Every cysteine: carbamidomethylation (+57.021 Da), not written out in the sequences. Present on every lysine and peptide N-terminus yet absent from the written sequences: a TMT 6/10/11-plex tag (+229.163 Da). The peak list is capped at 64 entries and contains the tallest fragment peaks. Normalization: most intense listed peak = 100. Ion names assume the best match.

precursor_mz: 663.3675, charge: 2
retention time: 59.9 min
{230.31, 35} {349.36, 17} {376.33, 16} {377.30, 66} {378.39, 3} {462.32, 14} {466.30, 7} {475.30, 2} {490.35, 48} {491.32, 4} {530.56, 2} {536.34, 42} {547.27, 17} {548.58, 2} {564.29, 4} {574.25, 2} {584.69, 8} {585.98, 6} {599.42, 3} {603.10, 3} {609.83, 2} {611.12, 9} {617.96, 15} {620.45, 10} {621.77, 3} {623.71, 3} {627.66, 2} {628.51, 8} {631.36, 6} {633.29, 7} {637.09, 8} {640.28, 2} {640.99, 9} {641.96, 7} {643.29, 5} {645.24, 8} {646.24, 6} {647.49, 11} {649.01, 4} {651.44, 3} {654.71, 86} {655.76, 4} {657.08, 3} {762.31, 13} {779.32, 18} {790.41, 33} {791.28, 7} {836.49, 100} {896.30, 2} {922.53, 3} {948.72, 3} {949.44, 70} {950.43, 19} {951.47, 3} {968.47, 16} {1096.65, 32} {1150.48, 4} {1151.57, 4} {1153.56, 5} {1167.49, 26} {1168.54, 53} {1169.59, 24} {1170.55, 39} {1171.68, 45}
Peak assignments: a1 at 349.36 | y1 at 376.33 | b1 at 377.30 | b1 iso1 at 378.39 | a2 at 462.32 | b2 at 490.35 | b2 iso1 at 491.32 | y2 at 536.34 | b3 at 547.27 | b4-H2O at 643.29 | y3-H2O at 647.49 | p-H2O^2 at 654.71 | y4-NH3 or a5 at 762.31 | y4 at 779.32 | b5 at 790.41 | b5 iso1 at 791.28 | y5 at 836.49 | a6 at 922.53 | y6 at 949.44
Sequence: FIGNECK
Estimated probability: 0.95
Mass error: -0.8 ppm
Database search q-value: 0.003
From protein: Stalled ribosome sensor GCN1 (Gcn1, E9PVA8)
Residues: 2241-2247
Observed mass: 1324.720 Da
Residues the ladder does not order: N4-E5

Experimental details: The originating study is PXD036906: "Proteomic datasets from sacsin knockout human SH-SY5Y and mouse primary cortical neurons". Sample origin: Mus musculus. Protease: trypsin. Method used for fragmentation: CID. Low-resolution MS/MS; allow 0.5 m/z on fragment masses.